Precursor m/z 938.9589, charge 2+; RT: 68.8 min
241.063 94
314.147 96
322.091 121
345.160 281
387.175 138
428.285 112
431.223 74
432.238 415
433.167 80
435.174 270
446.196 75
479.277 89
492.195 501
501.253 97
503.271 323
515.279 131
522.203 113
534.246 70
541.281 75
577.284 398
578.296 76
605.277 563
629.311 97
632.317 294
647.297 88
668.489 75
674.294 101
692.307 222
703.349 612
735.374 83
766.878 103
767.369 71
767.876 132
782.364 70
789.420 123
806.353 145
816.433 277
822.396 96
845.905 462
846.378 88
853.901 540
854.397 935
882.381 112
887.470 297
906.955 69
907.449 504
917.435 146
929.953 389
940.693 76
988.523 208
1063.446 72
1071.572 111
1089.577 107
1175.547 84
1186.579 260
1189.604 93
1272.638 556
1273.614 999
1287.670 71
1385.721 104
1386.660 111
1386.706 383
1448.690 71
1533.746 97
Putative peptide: AVC[Propionamide]M[Oxidation]LSNT[Dehydrated]TAIAEAWAR
Confidence: leaning, 75%
Competing matches: AVC[Propionamide]M[Oxidation]LS[Dehydrated]NTTAIAEAWAR [doubtful, 15%]
Too few site-determining ions to place the modification firmly.
Ions assigned for the leading candidate: y(3) (432.238) | y(4) (503.271) | y(5) (632.317) | y(6) (703.349) | y(7) (816.433) | y(8) (887.470) | y(9) (988.523) | y(10) (1071.572) | y(12) (1272.638) | y(13) (1385.721) | y(14)^2 (766.878) | y(15)^2 (853.901) | b(3) (345.160) | b(4) (492.195) | b(5) (605.277) | b(6) (692.307) | b(7) (806.353) | b(5)-CH4SO (541.281) | b(6)-H2O (674.294) | a(5) (577.284) | prec-CH4SO^2 (906.955) | prec-H2O^2 (929.953) | int(C[Propionamide]M[Oxidation]) (322.091) | int(C[Propionamide]M[Oxidation]L) (435.174) | int(C[Propionamide]M[Oxidation]LS) (522.203) | y(15)^2 13C (854.397)

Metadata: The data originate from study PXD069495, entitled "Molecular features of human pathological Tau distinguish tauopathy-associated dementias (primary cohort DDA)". Source organism: Homo sapiens. Experimental condition: material: cerebral cortex; clinical group: chronic traumatic encephalopathy; extract: sarkosyl-insoluble fraction. Peptides were generated by digestion with trypsin. Instrument for these spectra: timsTOF Pro.